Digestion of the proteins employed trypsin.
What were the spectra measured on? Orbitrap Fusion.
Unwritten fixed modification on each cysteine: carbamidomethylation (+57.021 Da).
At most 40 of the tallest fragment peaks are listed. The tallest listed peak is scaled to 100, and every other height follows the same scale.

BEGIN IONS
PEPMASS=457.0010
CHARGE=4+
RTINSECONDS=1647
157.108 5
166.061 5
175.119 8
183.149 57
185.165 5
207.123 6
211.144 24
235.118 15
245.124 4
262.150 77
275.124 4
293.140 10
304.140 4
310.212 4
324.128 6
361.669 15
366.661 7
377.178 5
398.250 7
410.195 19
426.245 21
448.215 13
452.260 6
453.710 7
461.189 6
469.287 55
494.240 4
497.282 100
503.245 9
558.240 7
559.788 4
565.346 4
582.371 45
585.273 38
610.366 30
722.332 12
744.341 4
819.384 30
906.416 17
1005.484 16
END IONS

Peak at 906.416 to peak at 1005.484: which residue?
The match is valine (V): gap 99.068, residue mass 99.068.

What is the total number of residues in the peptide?
17 residues.

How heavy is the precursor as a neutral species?
1823.975 Da [(m/z − 1.00728) × 4].

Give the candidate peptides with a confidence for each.
RPTAAIPIVSPHHADSR (high, 99%)

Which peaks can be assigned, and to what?
- y1, 175.12
- y2, 262.15
- y3, 377.18
- y4, 448.22
- y5, 585.27
- y5++, 293.14
- y6, 722.33
- y6++, 361.67
- y7, 819.38
- y7++, 410.20
- y8, 906.42
- y8++, 453.71
- y9, 1005.48
- y9++, 503.25
- y10++, 559.79
- b4, 426.25
- b5, 497.28
- b6, 610.37
- y1-H2O, 157.11
- y2-NH3, 245.12
- y9-H2O++, 494.24
- a4, 398.25
- a5, 469.29
- a6, 582.37
- internal IP-CO, 183.15
- internal PH-CO, 207.12
- internal IP, 211.14
- internal PH, 235.12
- internal HH, 275.12
- internal PIV, 310.21
- internal HAD, 324.13
- internal HHAD, 461.19
- internal PHHAD, 558.24

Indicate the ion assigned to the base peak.
The ion b5 accounts for m/z 497.282: the first 5 residues (RPTAA), charge 1+.